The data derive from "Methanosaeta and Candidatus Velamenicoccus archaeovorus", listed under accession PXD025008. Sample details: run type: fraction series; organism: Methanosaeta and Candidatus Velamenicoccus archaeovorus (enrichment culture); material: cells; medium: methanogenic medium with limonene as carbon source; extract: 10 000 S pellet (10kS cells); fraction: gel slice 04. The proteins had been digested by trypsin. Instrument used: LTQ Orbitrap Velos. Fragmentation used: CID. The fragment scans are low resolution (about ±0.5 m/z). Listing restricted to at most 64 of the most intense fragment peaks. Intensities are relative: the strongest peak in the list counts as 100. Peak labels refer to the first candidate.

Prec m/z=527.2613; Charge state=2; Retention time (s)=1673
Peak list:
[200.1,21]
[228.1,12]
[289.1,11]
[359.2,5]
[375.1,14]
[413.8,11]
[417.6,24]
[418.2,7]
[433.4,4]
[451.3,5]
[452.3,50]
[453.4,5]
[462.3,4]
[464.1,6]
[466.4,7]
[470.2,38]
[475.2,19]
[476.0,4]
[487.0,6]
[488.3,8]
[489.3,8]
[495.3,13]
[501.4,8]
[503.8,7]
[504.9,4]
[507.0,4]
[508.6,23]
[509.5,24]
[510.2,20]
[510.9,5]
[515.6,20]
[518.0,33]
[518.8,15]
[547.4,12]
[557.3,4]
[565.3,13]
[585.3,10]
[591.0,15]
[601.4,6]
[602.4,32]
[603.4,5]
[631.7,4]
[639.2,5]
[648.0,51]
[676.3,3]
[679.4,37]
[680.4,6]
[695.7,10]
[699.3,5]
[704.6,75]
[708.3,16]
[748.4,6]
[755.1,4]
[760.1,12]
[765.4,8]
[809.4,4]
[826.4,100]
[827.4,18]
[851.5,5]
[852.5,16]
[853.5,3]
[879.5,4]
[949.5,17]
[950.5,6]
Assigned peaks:
| m/z | ion |
|---|---|
| 289.1 | y2 |
| 452.3 | y3 |
| 565.3 | y4 |
| 679.4 | y5 |
| 826.4 | y6 |
| 413.8 | y6^2+ |
| 470.2 | y7^2+ |
| 228.1 | b2 |
| 375.1 | b3 |
| 489.3 | b4 |
| 602.4 | b5 |
| 765.4 | b6 |
| 879.5 | b7 |
| 809.4 | y6-NH3 |
| 585.3 | b5-NH3 |
| 748.4 | b6-NH3 |
| 200.1 | a2 |
| 851.5 | a7 |
| 518.0 | parent-H2O^2+ |
| 453.4 | y3 iso1 |
| 603.4 | b5 iso1 |
| 680.4 | y5 iso1 |
| 827.4 | y6 iso1 |
Match: NIM[+15.9949]NLYNR
Chance of being right: 99%
Error: +0.7 ppm
Explained intensity: 47%
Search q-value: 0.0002